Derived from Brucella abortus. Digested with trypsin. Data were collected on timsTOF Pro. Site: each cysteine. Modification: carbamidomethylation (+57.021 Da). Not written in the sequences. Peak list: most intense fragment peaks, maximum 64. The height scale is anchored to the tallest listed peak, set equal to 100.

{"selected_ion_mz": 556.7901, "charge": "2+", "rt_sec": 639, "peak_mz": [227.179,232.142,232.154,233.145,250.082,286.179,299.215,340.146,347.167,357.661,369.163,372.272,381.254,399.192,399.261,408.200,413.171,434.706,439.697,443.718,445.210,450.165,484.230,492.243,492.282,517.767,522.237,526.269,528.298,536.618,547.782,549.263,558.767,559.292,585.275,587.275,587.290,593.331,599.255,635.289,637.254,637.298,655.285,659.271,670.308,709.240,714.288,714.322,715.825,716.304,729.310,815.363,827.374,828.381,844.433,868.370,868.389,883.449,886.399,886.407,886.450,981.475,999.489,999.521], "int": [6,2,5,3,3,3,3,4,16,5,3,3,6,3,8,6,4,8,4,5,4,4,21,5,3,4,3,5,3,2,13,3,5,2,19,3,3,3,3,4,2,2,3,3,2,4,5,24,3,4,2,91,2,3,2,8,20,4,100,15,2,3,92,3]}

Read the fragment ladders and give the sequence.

For the precursor at m/z 556.7901 in charge state 2+, the neutral mass is 1111.566 Da.

y series, read from the C-terminus, beginning at water plus a proton (19.018):
y2 232.142: +213.124 = a gap, perhaps G + R, or N + V
y3 347.167: +115.025 = D
y4 484.230: +137.063 = H
y5 585.275: +101.045 = T
y6 714.322: +129.047 = E
y7 815.363: +101.041 = T
y8 886.399: +71.036 = A
y9 999.489: +113.090 = L/I
Beyond the last y ion, up to the whole peptide (MH+): 113.08 = L/I

b series (read from the N-terminus; start 1.007, a proton):
b2 227.179: +226.172 = a gap consistent with L/I + L/I
b4 399.261: +172.082 = a gap, perhaps A + T
b5 528.298: +129.037 = E

These singly charged ions give only part of the sequence: LLATETHD(213.124 Da). Leu and Ile weigh the same, so both are written L.

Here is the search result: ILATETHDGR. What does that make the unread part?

GR accounts for the 213.124 gap (calc. 213.123).
The peptide's calculated mass is 1111.562 Da.

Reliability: near certain, 99%
Peak identities:
mz,ion
227.179,b2
232.142,y2
286.179,int(LAT)
347.167,y3
357.661,y6 2+
381.254,b4-H2O
399.261,b4
434.706,y8-H2O 2+
484.230,y4
528.298,b5
547.782,precursor-H2O 2+
585.275,y5
714.322,y6
815.363,y7
868.389,y8-H2O
886.399,y8
981.475,y9-H2O
999.489,y9